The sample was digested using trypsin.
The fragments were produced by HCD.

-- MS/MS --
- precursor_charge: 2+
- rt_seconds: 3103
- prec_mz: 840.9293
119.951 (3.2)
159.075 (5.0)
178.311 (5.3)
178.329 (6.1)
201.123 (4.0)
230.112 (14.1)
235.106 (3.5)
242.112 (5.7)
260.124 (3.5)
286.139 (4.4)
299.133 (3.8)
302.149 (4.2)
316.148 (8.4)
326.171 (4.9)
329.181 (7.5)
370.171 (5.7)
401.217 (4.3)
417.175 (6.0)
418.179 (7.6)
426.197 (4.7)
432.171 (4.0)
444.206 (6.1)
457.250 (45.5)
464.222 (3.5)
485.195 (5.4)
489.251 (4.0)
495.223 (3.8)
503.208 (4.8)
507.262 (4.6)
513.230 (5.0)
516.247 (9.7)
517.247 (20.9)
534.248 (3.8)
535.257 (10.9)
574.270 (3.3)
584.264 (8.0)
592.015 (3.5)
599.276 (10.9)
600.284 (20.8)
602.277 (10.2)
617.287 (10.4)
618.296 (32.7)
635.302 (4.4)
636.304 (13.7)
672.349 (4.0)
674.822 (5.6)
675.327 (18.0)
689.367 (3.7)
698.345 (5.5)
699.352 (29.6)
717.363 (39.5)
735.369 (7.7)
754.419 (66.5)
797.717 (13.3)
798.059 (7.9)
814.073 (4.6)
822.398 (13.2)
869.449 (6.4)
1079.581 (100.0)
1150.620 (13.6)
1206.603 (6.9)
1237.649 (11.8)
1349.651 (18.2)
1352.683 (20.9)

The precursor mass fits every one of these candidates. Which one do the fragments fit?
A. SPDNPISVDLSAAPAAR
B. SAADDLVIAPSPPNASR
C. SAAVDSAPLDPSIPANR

(C)

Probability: 0.99
Explained peaks:
m/z 457.250: y4
m/z 754.419: y7
m/z 869.449: y8
m/z 1079.581: y10
m/z 1150.620: y11
m/z 1237.649: y12
m/z 1352.683: y13
m/z 159.075: b2
m/z 230.112: b3
m/z 329.181: b4
m/z 444.206: b5
m/z 602.277: b7
m/z 717.363: y14-H2O²⁺
m/z 426.197: b5-H2O
m/z 513.230: b6-H2O
m/z 584.264: b7-H2O
m/z 1206.603: b13-H2O
m/z 201.123: internal SI
m/z 286.139: internal AVD
m/z 326.171: internal PLD